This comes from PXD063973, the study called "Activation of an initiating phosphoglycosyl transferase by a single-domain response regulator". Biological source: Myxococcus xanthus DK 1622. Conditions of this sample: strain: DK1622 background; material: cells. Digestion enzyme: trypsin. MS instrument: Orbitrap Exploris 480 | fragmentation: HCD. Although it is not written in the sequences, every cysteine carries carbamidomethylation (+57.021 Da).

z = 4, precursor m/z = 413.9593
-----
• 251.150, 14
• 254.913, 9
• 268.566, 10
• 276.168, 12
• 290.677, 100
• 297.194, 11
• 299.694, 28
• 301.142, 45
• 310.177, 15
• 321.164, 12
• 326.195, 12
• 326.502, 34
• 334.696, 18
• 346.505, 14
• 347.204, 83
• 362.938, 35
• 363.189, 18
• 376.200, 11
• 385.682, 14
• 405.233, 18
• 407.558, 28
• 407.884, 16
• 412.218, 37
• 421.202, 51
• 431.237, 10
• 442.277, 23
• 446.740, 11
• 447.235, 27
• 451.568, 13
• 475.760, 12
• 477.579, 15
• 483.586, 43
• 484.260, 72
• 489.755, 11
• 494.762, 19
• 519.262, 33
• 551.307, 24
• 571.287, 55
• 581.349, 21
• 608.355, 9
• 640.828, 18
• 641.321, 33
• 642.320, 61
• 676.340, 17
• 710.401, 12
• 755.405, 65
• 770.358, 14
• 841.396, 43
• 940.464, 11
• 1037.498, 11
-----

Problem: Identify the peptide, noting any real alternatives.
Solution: GFPAKDPVAEGHHYK
Posterior probability: 99%

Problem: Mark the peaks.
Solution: 310.18 -> y2, 447.24 -> y3, 641.32 -> y5, 321.16 -> y5^2+, 770.36 -> y6, 385.68 -> y6^2+, 841.40 -> y7, 421.20 -> y7^2+, 940.46 -> y8, 519.26 -> y9^2+, 346.51 -> y9^3+, 640.83 -> y11^2+, 676.34 -> y12^2+, 483.59 -> y13^3+, 362.94 -> y13^4+, 484.26 -> b5-NH3, 297.19 -> int(PAK), 412.22 -> int(PAKD), 363.19 -> y13^4+ iso1
Probable second peptide in the scan: ARVEDALHATR (3+, m/z 413.56): 276.17 -> y2, 347.20 -> y3, 571.29 -> b5, 642.32 -> b6, 755.41 -> b7